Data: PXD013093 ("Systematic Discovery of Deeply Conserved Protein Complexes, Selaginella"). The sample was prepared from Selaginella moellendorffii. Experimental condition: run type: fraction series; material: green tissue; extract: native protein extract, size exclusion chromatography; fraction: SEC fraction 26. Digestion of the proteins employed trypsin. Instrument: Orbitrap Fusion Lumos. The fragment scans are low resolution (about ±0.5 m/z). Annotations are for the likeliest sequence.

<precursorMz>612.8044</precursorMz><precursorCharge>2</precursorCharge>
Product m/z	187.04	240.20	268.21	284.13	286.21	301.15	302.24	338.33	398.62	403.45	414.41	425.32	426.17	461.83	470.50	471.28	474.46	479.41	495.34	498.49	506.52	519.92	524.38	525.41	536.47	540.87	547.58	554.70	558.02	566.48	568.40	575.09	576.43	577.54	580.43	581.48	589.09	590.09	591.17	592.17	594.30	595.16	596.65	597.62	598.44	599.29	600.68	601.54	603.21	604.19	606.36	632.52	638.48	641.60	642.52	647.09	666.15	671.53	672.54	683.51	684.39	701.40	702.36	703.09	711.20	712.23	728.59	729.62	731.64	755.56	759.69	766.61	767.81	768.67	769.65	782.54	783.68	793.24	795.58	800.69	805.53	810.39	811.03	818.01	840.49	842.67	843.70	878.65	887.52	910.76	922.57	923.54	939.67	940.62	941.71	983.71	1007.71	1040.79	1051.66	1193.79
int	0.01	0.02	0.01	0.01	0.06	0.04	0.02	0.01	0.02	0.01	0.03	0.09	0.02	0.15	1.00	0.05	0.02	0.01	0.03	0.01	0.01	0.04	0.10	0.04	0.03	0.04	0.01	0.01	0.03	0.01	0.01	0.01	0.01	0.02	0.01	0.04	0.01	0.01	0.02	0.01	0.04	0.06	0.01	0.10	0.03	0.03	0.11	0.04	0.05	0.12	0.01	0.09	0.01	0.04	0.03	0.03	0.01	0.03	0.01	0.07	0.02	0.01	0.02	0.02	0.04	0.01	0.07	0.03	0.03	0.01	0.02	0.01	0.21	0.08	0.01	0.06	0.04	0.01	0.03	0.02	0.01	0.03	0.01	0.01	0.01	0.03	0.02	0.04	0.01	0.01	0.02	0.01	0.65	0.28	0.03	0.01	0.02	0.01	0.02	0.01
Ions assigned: y3 (425.32), y4 (524.38), y5 (671.53), y6 (728.59), y8 (939.67), y8++ (470.50), y9++ (519.92), b3 (286.21), y8-NH3 (922.57), b6-H2O (536.47), b7-H2O (683.51), b8-H2O (782.54), precursor-H2O++ (604.19), y3 isotope (426.17), y4 isotope (525.41), y5 isotope (672.54), y6 isotope (729.62), b8-H2O isotope (783.68), y8-NH3 isotope (923.54), y8 isotope (940.62)
Peptide: EGVPNGFVSYR, 99%
Mods: none
Cleavages seen: 6 of 10
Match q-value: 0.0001